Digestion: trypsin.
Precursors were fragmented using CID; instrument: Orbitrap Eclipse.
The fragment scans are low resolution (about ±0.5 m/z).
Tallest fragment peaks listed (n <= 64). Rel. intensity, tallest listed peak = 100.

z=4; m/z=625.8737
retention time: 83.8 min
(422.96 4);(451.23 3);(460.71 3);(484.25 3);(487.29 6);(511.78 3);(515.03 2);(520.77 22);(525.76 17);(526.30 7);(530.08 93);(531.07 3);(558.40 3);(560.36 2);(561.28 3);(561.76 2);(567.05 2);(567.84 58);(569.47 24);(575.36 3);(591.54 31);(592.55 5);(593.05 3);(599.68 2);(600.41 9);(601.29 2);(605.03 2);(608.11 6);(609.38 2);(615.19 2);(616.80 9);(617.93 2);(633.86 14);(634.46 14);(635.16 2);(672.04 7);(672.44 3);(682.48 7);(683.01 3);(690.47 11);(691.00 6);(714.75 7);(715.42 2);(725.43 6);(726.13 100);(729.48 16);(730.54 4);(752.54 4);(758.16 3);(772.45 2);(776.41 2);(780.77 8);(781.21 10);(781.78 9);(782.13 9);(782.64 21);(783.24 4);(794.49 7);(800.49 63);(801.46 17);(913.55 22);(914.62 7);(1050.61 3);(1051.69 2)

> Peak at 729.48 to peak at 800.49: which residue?
The spacing comes out at 71.01. That corresponds to alanine (A), residue mass 71.04.

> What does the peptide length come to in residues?
The peptide has 17 residues.

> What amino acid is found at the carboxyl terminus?
Arginine (R).

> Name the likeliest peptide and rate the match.
(tmtpro)-ALTK(tmtpro)DELAHIAELQIAR
ID confidence: 0.99

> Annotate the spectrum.
726.13,b8(2+)
530.08,b9(3+)
800.49,y7
567.84,b10(3+)
591.54,b11(3+)
569.47,b5(2+)
913.55,y8
525.76,y9(2+)
801.46,y7 M+1
729.48,y6
633.86,b6(2+)
690.47,b7(2+)
600.41,y5
914.62,y8 M+1
487.29,y4
730.54,y6 M+1
1050.61,y9
1051.69,y9 M+1
601.29,y5 M+1

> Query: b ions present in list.
b5, b6, b7, b8, b9, b10 and b11.

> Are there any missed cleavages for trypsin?
1 missed, following K4.

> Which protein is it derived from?
Chaperone protein ClpB (clpB, A0A291QCB4), residues 769 to 785.